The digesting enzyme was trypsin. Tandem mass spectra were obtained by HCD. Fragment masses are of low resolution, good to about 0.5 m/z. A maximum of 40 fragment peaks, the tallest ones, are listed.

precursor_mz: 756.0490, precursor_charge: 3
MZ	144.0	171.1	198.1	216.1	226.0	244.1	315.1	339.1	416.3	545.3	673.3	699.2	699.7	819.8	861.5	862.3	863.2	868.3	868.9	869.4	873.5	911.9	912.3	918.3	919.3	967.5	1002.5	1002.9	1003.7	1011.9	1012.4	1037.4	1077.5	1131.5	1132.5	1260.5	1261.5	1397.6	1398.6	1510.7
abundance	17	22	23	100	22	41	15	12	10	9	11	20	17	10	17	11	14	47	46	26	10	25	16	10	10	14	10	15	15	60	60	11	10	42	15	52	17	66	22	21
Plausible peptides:
1. (cam)-SVAESPQLHEEESLKEQLR - likely
Assigned peaks:
a2: 216.1
b2-H2O: 226.0
b2: 244.1
b3: 315.1
y3: 416.3
y4: 545.3
y5: 673.3
y11++: 699.2
y13++: 819.8
b15++: 861.5
y14++: 868.3
y7: 873.5
y15++: 911.9
y16-H2O++: 967.5
y8: 1002.5
y17++: 1011.9
b18-H2O++: 1037.4
y9: 1131.5
y9 13C: 1132.5
y10: 1260.5
y10 13C: 1261.5
y11: 1397.6
y11 13C: 1398.6
y12: 1510.7